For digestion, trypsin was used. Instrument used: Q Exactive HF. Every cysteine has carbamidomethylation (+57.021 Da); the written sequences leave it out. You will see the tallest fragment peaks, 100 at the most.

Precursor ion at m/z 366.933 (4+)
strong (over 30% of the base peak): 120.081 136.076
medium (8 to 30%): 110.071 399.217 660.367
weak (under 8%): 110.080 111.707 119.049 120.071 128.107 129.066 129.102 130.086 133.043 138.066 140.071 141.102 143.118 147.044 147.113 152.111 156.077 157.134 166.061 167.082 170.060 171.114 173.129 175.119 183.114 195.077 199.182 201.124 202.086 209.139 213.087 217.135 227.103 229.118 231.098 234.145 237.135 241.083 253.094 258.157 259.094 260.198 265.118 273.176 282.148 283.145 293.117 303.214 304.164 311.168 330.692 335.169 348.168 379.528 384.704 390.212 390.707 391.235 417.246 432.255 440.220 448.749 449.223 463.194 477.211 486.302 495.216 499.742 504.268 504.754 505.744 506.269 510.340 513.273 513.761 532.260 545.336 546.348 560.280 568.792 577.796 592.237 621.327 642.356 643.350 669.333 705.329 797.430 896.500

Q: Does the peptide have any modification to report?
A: No, none to report.

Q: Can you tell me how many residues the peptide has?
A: Residues: 11.

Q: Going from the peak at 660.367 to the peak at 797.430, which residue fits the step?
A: A gap of 137.063 fits histidine (H), residue mass 137.059.

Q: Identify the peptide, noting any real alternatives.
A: FYEEVHDLERK, probability 0.99

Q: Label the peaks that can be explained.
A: imm H (110.071), imm F (120.081), y1-H2O (129.102), y1-NH3 (130.086), imm Y (136.076), y1 (147.113), y2++ (152.111), int EV-CO (201.124), int VH-CO (209.139), int EV (229.118), int EE-CO (231.098), int VH (237.135), int EE-H2O (241.083), int HD (253.094), int EE (259.094), y4++ (273.176), a2 (283.145), y2 (303.214), y5++ (330.692), y6-H2O++ (390.212), y6-NH3++ (390.707), y6++ (399.217), y3 (432.255), y7++ (448.749), y8-H2O++ (504.268), y8-NH3++ (504.754), y8++ (513.273), y4 (545.336), y9-H2O++ (568.792), y9++ (577.796), y5-H2O (642.356), y5-NH3 (643.350), y5 (660.367), y6 (797.430), y7 (896.500)

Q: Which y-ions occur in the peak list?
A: y1, y2, y3, y4, y5, y6, y7, y8 and y9.

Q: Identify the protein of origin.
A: Nucleosome assembly protein 1-like 4 (NAP1L4, Q99733), residues 84 to 94; it is shared, with other genes numbering 1.

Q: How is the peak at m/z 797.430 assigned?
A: What appears at m/z 797.430 is y6, namely the last 6 residues (HDLERK), charge 1+.

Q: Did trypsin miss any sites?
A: 1 (after R10).